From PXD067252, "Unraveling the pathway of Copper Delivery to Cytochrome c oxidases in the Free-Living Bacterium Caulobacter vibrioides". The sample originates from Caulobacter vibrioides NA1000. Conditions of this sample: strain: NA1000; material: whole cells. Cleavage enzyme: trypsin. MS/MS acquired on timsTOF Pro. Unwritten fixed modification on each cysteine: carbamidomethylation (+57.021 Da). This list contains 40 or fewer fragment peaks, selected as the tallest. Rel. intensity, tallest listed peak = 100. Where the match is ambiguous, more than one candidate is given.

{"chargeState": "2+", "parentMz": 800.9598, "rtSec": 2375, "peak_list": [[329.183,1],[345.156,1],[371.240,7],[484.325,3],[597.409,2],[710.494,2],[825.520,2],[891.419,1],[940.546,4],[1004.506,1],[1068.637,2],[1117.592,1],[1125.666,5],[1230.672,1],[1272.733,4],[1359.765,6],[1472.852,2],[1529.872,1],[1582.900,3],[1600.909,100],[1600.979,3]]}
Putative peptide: AGISFGKDDIIIPVR (99%)
PTMs: none
Chemical formula: C73H121N19O21
Error: +4.1 ppm
Backbone bonds with an ion: 12 of 14
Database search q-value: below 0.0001
Species: Caulobacter vibrioides
Measured neutral mass: 1599.905 Da
Stretches of unproven order: P13-R15
What each peak is: {"parent": 1600.909, "y_3": 371.240, "y_12": 1359.765, "y_10": 1125.666, "y_11": 1272.733, "y_8": 940.546, "y_4": 484.325, "y_6": 710.494, "y_5": 597.409, "y_9": 1068.637, "y_7": 825.520, "y_13": 1472.852, "b_9": 891.419, "y_14": 1529.872, "b_12": 1230.672, "b_4": 329.183, "b_10": 1004.506, "b_11": 1117.592}